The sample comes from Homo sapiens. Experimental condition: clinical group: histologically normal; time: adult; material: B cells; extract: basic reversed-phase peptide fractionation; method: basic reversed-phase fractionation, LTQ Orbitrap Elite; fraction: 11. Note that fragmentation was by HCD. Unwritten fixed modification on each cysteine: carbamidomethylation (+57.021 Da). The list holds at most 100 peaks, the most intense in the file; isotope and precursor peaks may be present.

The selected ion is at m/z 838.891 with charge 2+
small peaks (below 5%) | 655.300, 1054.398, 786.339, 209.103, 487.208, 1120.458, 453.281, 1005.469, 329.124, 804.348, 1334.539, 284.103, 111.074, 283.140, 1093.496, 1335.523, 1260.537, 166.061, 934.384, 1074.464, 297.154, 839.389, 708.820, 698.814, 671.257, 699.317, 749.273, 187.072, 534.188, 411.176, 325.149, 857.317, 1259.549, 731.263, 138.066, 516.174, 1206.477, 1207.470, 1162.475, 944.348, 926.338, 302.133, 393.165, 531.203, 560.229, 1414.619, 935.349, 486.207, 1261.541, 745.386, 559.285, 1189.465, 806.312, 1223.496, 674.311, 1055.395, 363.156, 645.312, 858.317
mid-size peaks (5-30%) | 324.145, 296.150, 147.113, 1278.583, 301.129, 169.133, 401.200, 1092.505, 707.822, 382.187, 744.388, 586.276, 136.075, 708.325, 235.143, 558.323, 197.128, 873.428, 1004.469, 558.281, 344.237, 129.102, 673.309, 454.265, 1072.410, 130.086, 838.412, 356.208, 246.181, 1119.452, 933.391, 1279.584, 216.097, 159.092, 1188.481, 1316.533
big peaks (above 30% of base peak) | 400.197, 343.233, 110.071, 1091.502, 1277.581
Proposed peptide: VYHWSMEGESQPVK
Confidence: secure, 99%
Formula: C75H109N19O23S; Calculated monoisotopic mass: 1675.7664 Da; Intensity explained: 85%; Bond coverage: 11 of 13; Species: Homo sapiens; Stretches of unproven order: V1-Y2, G8-E9
Fragment matches: 110.071 is immonium H, 111.074 is immonium H isotope, 129.102 is y1-H2O, 130.086 is y1-NH3, 136.075 is immonium Y, 147.113 is y1, 159.092 is immonium W, 169.133 is internal PV-CO, 187.072 is internal EG, 197.128 is internal PV, 216.097 is internal SQ, 235.143 is a2, 246.181 is y2, 296.150 is internal HW-CO, 297.154 is internal HW-CO isotope, 301.129 is internal YH, 302.133 is internal YH isotope, 324.145 is internal HW, 325.149 is internal HW isotope, 343.233 is y3, 344.237 is y3 isotope, 382.187 is b3-H2O, 393.165 is internal HWS-H2O, 400.197 is b3, 401.200 is b3 isotope, 411.176 is internal HWS, 453.281 is y4-H2O, 454.265 is y4-NH3, 487.208 is internal YHW, 558.281 is a4, 558.323 is y5, 559.285 is a4 isotope, 560.229 is b9++, 586.276 is b4, 645.312 is a5, 655.300 is b5-H2O, 673.309 is b5, 674.311 is b5 isotope, 698.814 is y12-H2O++, 699.317 is y12-H2O++ isotope, 707.822 is y12++, 708.325 is y12++ isotope, 744.388 is y7, 745.386 is y7 isotope, 786.339 is b6-H2O, 804.348 is b6, 873.428 is y8, 933.391 is b7, 1004.469 is y9, 1005.469 is y9 isotope, 1091.502 is y10, 1092.505 is y10 isotope, 1119.452 is b9, 1120.458 is b9 isotope, 1188.481 is b10-H2O, 1206.477 is b10, 1207.470 is b10 isotope, 1277.581 is y11, 1278.583 is y11 isotope, 1279.584 is y11 2nd isotope, 1316.533 is b11-H2O, 1334.539 is b11